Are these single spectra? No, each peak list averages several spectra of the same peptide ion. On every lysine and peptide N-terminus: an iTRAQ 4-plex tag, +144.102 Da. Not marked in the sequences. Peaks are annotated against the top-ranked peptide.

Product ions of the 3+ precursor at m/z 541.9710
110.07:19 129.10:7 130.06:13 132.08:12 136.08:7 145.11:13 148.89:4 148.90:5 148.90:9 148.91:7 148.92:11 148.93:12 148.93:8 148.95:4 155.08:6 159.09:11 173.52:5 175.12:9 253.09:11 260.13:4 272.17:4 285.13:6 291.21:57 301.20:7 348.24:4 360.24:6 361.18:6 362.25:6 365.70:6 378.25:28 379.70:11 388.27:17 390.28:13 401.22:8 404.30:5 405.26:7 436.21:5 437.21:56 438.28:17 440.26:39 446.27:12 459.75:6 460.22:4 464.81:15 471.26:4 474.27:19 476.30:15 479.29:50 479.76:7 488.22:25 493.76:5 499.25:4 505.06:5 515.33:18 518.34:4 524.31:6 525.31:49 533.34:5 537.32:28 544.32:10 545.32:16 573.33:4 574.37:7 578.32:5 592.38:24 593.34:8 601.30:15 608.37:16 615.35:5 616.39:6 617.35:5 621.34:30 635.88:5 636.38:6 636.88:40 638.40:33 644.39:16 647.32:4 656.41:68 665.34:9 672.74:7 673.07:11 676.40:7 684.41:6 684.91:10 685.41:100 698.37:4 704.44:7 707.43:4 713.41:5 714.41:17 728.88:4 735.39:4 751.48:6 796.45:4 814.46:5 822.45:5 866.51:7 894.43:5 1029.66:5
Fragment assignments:
291.21,y1 +K
438.28,y2 +F
525.31,y3 +S
638.40,y4 +I
751.48,y5 +I
866.51,y6 +D
361.18,b2 +SE
474.27,b3 +L
621.34,b4 +F
379.70,b5^2+ +H
437.21,b6^2+ +D
493.76,b7^2+ +I
446.27,a3
593.34,a4
110.07,Imm-H
145.11,intact tag
Likeliest peptide: SELFHDIISFK
Probability correct: 99%
PTMs: only the fixed ones
Elemental formula: C71[13C]6H118N16[15N]2O20
Monoisotopic mass: 1622.8912 Da
Backbone bonds with an ion: 9 of 10

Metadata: Derived from Plasmodium falciparum. MS/MS fragmentation: HCD.